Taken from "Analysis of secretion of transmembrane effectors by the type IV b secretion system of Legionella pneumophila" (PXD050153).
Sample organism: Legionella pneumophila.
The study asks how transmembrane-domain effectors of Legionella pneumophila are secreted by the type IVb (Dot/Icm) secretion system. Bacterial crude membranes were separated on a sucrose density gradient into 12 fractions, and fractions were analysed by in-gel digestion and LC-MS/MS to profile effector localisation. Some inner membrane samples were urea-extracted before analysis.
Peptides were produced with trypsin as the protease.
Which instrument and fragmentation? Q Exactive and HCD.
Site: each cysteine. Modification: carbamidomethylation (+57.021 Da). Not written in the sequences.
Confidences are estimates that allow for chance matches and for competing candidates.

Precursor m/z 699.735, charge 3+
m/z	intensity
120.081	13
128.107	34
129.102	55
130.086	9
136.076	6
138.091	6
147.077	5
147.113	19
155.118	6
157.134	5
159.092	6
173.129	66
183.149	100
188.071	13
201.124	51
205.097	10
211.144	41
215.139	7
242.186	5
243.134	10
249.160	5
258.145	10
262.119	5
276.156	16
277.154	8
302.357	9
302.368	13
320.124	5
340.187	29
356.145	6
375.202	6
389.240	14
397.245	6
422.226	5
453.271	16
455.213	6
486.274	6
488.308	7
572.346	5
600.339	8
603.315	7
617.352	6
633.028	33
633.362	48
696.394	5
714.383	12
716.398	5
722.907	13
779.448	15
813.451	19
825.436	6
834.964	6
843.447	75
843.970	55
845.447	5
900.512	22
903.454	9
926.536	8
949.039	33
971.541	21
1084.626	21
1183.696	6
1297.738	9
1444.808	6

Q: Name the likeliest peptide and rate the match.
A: VTPIELFNVLKPEEVLEK (confidence 99%)

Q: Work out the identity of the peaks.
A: 120.081 [Imm-F]; 129.102 [y1-H2O]; 130.086 [y1-NH3]; 147.113 [y1]; 173.129 [a2]; 183.149 [PI-CO internal]; 201.124 [b2]; 211.144 [PI internal]; 215.139 [IE-CO internal]; 242.186 [LK internal]; 243.134 [IE internal]; 258.145 [y2-H2O]; 262.119 [FN internal]; 276.156 [y2]; 340.187 [PIE internal]; 356.145 [PEE internal]; 375.202 [LFN internal]; 389.240 [y3]; 422.226 [y7++]; 453.271 [PIEL internal]; 455.213 [PEEV internal]; 486.274 [y8++]; 488.308 [y4]; 600.339 [PIELF internal]; 617.352 [y5]; 633.028 [y16+++]; 633.362 [y16+++ isotope]; 714.383 [PIELFN internal]; 722.907 [y12++]; 779.448 [y13++]; 825.436 [y7-H2O]; 834.964 [y14-H2O++]; 843.447 [y7]; 843.970 [y14++]; 900.512 [y15++]; 949.039 [y16++]; 971.541 [y8]; 1084.626 [y9]; 1183.696 [y10]; 1297.738 [y11]; 1444.808 [y12]